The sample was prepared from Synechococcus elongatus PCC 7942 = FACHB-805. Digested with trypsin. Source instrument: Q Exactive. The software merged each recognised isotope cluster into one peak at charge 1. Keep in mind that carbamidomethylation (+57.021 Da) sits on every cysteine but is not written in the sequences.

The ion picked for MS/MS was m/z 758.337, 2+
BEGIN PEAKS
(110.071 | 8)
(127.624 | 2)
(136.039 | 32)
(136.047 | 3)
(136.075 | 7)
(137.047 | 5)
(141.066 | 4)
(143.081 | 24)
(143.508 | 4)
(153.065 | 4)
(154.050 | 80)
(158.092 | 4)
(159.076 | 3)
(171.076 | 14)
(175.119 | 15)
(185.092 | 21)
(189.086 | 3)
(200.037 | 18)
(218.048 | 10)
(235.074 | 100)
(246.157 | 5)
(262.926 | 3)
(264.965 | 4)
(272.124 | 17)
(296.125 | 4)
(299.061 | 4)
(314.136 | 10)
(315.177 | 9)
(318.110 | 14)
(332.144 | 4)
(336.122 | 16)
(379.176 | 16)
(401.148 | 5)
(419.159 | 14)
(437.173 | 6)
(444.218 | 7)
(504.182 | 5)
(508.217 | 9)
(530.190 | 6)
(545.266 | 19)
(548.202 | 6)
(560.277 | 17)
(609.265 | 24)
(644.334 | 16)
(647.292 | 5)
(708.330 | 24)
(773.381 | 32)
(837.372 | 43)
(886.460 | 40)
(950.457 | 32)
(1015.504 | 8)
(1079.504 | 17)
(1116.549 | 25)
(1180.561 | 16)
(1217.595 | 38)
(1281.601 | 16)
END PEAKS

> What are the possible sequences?
SM[Oxidation]TTELEVTEGM[Oxidation]R (99%)

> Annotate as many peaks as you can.
158.092,y_1-NH3
171.076,b_2-CH4SO
175.119,y_1
235.074,b_2
272.124,b_3-CH4SO
314.136,int. TTE-H2O
315.177,y_3-CH4SO
318.110,b_3-H2O
332.144,int. TTE
336.122,b_3
379.176,y_3
419.159,b_4-H2O
437.173,b_4
444.218,y_4-CH4SO
508.217,y_4
545.266,y_5-CH4SO
548.202,b_5-H2O
609.265,y_5
644.334,y_6-CH4SO
708.330,y_6
773.381,y_7-CH4SO
837.372,y_7
886.460,y_8-CH4SO
950.457,y_8
1015.504,y_9-CH4SO
1079.504,y_9
1116.549,y_10-CH4SO
1180.561,y_10
1217.595,y_11-CH4SO
1281.601,y_11

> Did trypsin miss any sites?
None present.

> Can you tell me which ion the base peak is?
The ion b_2 gives the peak at m/z 235.074; it corresponds to the first 2 residues (SM), charge 1+.